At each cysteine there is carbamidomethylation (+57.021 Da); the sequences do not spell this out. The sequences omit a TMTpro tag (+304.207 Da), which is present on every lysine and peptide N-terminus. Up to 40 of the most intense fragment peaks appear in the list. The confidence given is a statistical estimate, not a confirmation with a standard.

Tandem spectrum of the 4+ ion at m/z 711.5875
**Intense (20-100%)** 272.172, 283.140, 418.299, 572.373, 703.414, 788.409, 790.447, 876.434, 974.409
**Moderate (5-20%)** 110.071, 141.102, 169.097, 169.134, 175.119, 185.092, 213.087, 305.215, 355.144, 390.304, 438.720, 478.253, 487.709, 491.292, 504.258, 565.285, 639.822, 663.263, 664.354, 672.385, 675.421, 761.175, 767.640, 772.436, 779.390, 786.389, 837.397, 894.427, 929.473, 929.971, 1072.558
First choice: LPGMSPANPSLHS[Phospho]PVPDVSHS[Phospho]PR
Chance of being right: 75%
Lower-ranked matches: LPGMSPANPS[Phospho]LHSPVPDVSHS[Phospho]PR (confidence 20%)
The fragments leave the site open.
Species: Mus musculus
Measured neutral mass: 2842.321 Da
Fragment ions (top candidate):
110.071 → immonium H
141.102 → internal PA-CO
169.097 → internal PA
175.119 → y1
185.092 → internal SP
213.087 → internal PD
272.172 → y2
283.140 → internal PAN
305.215 → whole tag
390.304 → a1
418.299 → b1
438.720 → y8-H3PO4++
478.253 → y4-H3PO4
487.709 → y8++
565.285 → y5-H3PO4
572.373 → b3
663.263 → y5
664.354 → y6-H3PO4
675.421 → a4
703.414 → b4
772.436 → b5-H2O
790.447 → b5
876.434 → y8-H3PO4
974.409 → y8

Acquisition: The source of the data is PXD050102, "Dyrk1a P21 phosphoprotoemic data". The biological material was derived from Mus musculus. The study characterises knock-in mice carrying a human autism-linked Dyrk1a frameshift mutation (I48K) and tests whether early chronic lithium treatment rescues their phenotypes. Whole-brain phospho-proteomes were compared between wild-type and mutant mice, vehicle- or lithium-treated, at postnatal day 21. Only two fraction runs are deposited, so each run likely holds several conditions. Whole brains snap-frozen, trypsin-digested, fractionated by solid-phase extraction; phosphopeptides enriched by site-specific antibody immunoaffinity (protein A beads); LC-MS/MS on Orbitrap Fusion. Recorded for this sample: material: whole brain; time: postnatal day 21; extract: phosphopeptide immunoaffinity enrichment. Digested with trypsin. Spectra were recorded on Orbitrap Fusion using HCD fragmentation.